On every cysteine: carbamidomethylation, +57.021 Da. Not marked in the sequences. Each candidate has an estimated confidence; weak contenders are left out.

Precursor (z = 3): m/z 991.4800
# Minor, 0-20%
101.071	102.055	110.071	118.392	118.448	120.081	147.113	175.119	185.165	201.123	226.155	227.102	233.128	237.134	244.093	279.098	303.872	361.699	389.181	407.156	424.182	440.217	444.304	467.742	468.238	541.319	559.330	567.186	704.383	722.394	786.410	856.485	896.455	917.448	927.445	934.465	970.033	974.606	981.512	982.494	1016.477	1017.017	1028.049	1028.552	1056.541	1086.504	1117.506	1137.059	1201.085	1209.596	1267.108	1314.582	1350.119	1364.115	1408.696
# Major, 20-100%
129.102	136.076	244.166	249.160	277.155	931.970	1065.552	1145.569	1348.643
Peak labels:
  1065.55 y19++
  136.08 imm Y
  249.16 a2
  1348.64 y23++
  1145.57 y20++
  931.97 y16++
  277.16 b2
  1267.11 y22++
  722.39 y5
  1209.60 y21++
  1201.09 y21-NH3++
  896.46 y15++
  444.30 y3
  175.12 y1
  981.51 y17++
  101.07 imm Q
  407.16 YDQ internal
  467.74 y7++
  361.70 y5++
  279.10 YD internal
  567.19 YDQC internal
  1017.02 y18++
  786.41 y13++
  1056.54 y19-H2O++
  934.47 y7
  917.45 y7-NH3
  1137.06 y20-NH3++
  244.09 DQ internal
  102.06 imm E
  541.32 y4-H2O
  559.33 y4
  440.22 b3
Best hit: YIYDQCPAVAGYGPIEQLPDYN(deam)RIR 0.98
Chemical formula: C134H198N34O41S; Explained intensity: 68%; Backbone bonds with an ion: 15 of 24; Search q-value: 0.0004; Source protein: Cytochrome b-c1 complex subunit 1, mitochondrial (UQCRC1, P31930); Order not shown by the fragments: Y1-I2, G11-Y12, G13-L18, P19-D20, R23-I24

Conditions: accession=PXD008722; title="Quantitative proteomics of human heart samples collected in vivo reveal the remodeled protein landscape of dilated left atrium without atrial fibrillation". Taxon: Homo sapiens. Protease: trypsin. Precursors were fragmented using HCD; instrument: Q Exactive.